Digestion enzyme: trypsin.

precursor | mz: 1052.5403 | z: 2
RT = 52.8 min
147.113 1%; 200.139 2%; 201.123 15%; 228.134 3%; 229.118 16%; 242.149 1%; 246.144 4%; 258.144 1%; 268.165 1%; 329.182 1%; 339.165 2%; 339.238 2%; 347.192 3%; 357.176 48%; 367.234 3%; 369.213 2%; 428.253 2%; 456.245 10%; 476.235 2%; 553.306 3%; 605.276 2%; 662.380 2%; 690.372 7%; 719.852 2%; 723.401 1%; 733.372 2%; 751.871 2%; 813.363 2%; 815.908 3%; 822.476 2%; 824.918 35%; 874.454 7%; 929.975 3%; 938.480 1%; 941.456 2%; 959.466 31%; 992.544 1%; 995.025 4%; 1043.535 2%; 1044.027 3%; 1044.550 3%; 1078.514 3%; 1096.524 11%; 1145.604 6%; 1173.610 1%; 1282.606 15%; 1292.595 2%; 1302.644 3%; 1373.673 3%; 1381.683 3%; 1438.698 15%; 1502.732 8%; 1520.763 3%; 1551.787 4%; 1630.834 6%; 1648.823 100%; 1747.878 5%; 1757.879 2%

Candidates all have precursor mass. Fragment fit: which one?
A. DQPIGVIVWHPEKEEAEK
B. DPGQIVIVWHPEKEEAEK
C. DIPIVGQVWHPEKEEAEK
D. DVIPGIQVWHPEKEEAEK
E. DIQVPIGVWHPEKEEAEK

Best fit: E
Matched b and y ions: 14 for A, 14 for B, 16 for C, 14 for D and 24 for E.

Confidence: 99%
Peak annotations: 147.11 y1+, 347.19 y3+, 476.24 y4+, 605.28 y5+, 733.37 y6+, 959.47 y8+, 1096.52 y9+, 1282.61 y10+, 1381.68 y11+, 1438.70 y12+, 719.85 y12++, 1551.79 y13+, 1648.82 y14+, 824.92 y14++, 874.45 y15++, 938.48 y16++, 995.03 y17++, 229.12 b2+, 357.18 b3+, 456.25 b4+, 723.40 b7+, 822.48 b8+, 1145.60 b10+, 1757.88 b15+, 258.14 y2-H2O+, 941.46 y8-H2O+, 1078.51 y9-H2O+, 1630.83 y14-H2O+, 815.91 y14-H2O++, 929.98 y16-NH3++, 339.17 b3-H2O+, 201.12 a2+, 329.18 a3+, 428.25 a4+, 1043.54 precursor-H2O++, 1044.03 precursor-NH3++, 200.14 int(QV-CO), 228.13 int(QV), 242.15 int(IQ), 268.17 int(PIG), 367.23 int(VPIG), 690.37 int(PIGVWH)